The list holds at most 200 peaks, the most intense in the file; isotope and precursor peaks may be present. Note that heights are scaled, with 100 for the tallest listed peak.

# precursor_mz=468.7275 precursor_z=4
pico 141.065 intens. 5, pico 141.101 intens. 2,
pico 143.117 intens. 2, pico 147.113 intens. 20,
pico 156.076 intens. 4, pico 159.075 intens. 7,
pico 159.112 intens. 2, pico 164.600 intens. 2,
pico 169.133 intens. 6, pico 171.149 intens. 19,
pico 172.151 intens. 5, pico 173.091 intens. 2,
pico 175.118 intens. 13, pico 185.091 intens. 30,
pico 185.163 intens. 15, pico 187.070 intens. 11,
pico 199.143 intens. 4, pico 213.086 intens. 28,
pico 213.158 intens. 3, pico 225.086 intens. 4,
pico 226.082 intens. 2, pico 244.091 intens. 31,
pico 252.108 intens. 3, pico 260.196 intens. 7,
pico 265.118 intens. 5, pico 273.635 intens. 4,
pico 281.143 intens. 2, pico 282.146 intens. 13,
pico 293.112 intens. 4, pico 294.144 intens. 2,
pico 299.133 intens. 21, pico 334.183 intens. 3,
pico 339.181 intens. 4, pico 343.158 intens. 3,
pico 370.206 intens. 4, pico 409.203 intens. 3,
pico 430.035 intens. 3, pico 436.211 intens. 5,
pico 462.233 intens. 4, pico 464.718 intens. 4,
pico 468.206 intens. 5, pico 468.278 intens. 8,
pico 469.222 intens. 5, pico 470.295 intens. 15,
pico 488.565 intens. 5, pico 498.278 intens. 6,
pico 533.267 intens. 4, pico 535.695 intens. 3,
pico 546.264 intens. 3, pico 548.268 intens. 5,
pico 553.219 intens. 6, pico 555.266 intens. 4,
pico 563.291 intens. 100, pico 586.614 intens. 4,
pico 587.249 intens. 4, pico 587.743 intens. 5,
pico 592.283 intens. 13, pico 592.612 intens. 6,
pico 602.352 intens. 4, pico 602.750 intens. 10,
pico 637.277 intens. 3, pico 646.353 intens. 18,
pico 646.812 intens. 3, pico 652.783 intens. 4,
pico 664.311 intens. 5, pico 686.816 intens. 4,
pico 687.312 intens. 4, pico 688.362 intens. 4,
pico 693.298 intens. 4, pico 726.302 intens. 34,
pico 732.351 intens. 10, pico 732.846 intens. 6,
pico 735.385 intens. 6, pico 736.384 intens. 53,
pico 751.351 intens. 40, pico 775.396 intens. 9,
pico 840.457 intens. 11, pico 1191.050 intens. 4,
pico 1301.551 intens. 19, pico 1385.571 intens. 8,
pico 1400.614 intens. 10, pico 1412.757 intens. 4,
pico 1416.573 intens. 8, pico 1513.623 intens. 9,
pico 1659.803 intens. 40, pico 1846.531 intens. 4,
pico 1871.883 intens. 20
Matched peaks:
m/z 1659.803: y14
m/z 185.091: a2
m/z 213.086: b2
m/z 1871.883: precursor
m/z 147.113: y1
m/z 592.283: y15^3
m/z 282.146: a3
m/z 840.457: y7
m/z 732.351: y12^2
m/z 1513.623: b13
m/z 1385.571: b12
m/z 260.196: y2
m/z 592.612: y15^3 isotope
m/z 488.565: y12^3
m/z 693.298: b12^2
m/z 602.352: y5
m/z 273.635: b5^2
m/z 370.206: y6^2
m/z 546.264: b5
m/z 409.203: b4
m/z 343.158: int(DQV)
ID: PDPVHNNEETHDQVLK
Est. probability: 0.99
Modifications: none | Monoisotopic mass: 1870.8810 Da | Precursor error: -0.0 ppm | Bonds covered: 11 of 15 | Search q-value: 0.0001 | Measured neutral mass: 1870.881 Da | Order not fixed by the main ion series: P3-V4, N6-E9

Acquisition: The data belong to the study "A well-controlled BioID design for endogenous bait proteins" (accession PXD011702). The sample material stems from Homo sapiens. Sample details: strain: HCT116; material: cells; treatment: doxorubicin and biotin; dose: doxorubicin 1 µM; biotin 50 µM; time: 24 h; medium: McCoy's 5A with dialyzed FBS; extract: streptavidin enrichment of biotinylated proteins. Digested with trypsin. MS instrument: Q Exactive. Note that fragments of known charge are reported as if singly charged.